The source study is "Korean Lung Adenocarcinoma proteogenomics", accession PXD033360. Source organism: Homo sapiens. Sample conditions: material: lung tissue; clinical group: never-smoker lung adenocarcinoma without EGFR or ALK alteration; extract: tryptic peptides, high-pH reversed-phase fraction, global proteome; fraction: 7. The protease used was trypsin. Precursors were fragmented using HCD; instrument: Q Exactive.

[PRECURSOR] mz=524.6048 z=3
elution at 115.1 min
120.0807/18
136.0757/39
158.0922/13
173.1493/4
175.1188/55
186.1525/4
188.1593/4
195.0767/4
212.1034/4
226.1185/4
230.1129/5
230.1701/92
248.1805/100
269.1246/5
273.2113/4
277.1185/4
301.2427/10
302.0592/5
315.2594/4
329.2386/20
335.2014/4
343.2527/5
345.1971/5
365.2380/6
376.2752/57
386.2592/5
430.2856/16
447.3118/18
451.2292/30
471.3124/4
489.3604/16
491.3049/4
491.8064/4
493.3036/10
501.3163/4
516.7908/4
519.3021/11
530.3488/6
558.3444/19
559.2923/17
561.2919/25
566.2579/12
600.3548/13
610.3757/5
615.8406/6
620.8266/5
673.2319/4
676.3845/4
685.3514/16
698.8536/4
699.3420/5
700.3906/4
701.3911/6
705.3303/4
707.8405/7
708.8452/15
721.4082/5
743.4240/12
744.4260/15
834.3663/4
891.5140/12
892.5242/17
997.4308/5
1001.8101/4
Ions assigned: 120.08 [F immonium], 136.08 [Y immonium], 158.09 [y_1-NH3], 175.12 [y_1], 226.12 [y_3^2], 230.17 [cleaved tag], 301.24 [a_1], 329.24 [b_1], 430.29 [b_2], 451.23 [y_3], 530.35 [a_3], 558.34 [b_3], 561.29 [b_7^2], 566.26 [y_4], 699.34 [b_9^2], 705.33 [y_5-NH3], 721.41 [b_4], 834.37 [y_6-NH3], 997.43 [y_7-NH3]
Suggested sequence: [+229.1629]-VTQYERDFER
Confidence: 0.99
Modifications: a TMT 6/10/11-plex tag on the N-terminus; Theoretical neutral mass: 1570.7943 Da; Explained intensity: 45%; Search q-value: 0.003; Protein match: Sorting nexin-1 (SNX1, Q13596); Residues: 460-469; Taxon: Homo sapiens; Precursor neutral mass: 1570.793 Da; Order not shown by the fragments: E5-R6, F8-E9